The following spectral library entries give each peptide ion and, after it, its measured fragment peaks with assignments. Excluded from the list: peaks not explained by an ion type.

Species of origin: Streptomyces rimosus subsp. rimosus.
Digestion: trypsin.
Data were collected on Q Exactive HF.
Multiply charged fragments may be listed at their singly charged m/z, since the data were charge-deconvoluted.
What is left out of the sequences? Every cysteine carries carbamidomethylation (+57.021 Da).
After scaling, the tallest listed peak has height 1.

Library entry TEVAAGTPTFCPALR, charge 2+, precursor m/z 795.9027
<pre>
120.080 <0.03> "imm F"
171.114 <0.05> "internal-VA"
175.120 <0.18> "y1"
199.107 <0.03> "internal-TP"
203.103 <0.12> "a2"
213.087 <0.03> "b2-H2O"
230.114 <0.04> "internal-AGT"
231.098 <0.45> "b2"
242.150 <0.03> "internal-VAA"
301.152 <0.04> "internal-AAGT"
312.156 <0.04> "b3-H2O"
330.166 <0.20> "b3"
383.192 <0.03> "b4-H2O"
401.205 <0.10> "b4"
454.230 <0.03> "b5-H2O"
456.297 <0.08> "y4"
612.303 <0.03> "b7-H2O"
616.328 <0.04> "y5"
763.391 <0.08> "y6"
864.444 <0.06> "y7"
944.472 <0.03> "y8-NH3"
961.495 <1.00> "y8"
1062.540 <0.14> "y9"
1101.546 <0.11> "y10-H2O"
1119.564 <0.48> "y10"
1172.602 <0.06> "y11-H2O"
1190.603 <0.28> "y11"
1243.620 <0.06> "y12-H2O"
1261.640 <0.25> "y12"
1360.708 <0.04> "y13"
</pre>
Reliability: 99%

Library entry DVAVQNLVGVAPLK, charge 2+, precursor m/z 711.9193
<pre>
101.072 <0.11> "imm Q"
129.103 <0.11> "y1-H2O"
130.087 <0.07> "y1-NH3"
143.118 <0.29> "internal-VA-CO"
147.113 <0.22> "y1"
169.098 <0.06> "internal-AP"
171.114 <0.21> "internal-VA"
183.150 <0.06> "internal-PL-CO"
187.108 <0.54> "a2"
211.145 <0.08> "internal-PL"
215.103 <0.84> "b2"
228.135 <0.16> "internal-VQ"
243.110 <0.06> "internal-QN"
260.198 <0.06> "y2"
286.141 <1.00> "b3"
299.173 <0.09> "internal-AVQ"
327.203 <0.07> "internal-NLV"
356.195 <0.08> "internal-QNL"
357.251 <0.66> "y3"
385.210 <0.12> "b4"
428.288 <0.54> "y4"
455.261 <0.07> "internal-VQNL"
495.256 <0.07> "b5-H2O"
584.378 <0.47> "y6"
683.448 <0.36> "y7"
740.397 <0.06> "b7"
796.530 <0.15> "y8"
910.575 <0.33> "y9"
1021.609 <0.20> "y10-NH3"
1038.635 <0.39> "y10"
1137.703 <0.13> "y11"
1208.741 <0.08> "y12"
</pre>
Reliability: 99%

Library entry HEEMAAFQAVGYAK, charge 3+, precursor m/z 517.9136
<pre>
110.072 <0.19> "imm H"
120.081 <1.00> "imm F"
129.103 <0.13> "y1-H2O"
130.087 <0.06> "y1-NH3"
136.076 <0.17> "imm Y"
147.113 <0.14> "y1"
157.098 <0.43> "internal-VG"
200.140 <0.08> "y2-H2O"
201.124 <0.12> "y2-NH3"
218.151 <0.15> "y2"
228.136 <0.05> "internal-AVG"
267.109 <0.13> "b2"
276.135 <0.07> "internal-FQ"
378.142 <0.06> "b3-H2O"
381.214 <0.06> "y3"
396.152 <0.10> "b3"
438.237 <0.26> "y4"
527.192 <0.10> "b4"
537.306 <0.17> "y5"
570.236 <0.04> "a5"
598.230 <0.26> "b5"
608.342 <0.29> "y6"
641.272 <0.09> "a6"
669.268 <0.54> "b6"
719.375 <0.17> "y7-NH3"
736.403 <0.08> "y7"
816.335 <0.06> "b7"
</pre>
Reliability: 99%

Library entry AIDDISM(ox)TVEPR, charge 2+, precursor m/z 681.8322
<pre>
157.134 <1.00> "a2"
175.119 <0.19> "y1"
185.129 <0.50> "b2"
272.172 <0.60> "y2"
300.154 <0.19> "b3"
344.146 <0.15> "internal-IDD"
401.217 <0.12> "y3"
415.183 <0.37> "b4"
500.282 <0.12> "y4"
601.331 <0.19> "y5"
684.368 <0.09> "y6-CH4SO"
748.367 <0.09> "y6"
771.403 <0.50> "y7-CH4SO"
884.486 <0.15> "y8-CH4SO"
948.485 <0.11> "y8"
999.514 <0.12> "y9-CH4SO"
1063.510 <0.10> "y9"
1114.540 <0.40> "y10-CH4SO"
1178.541 <0.35> "y10"
</pre>
Reliability: 99%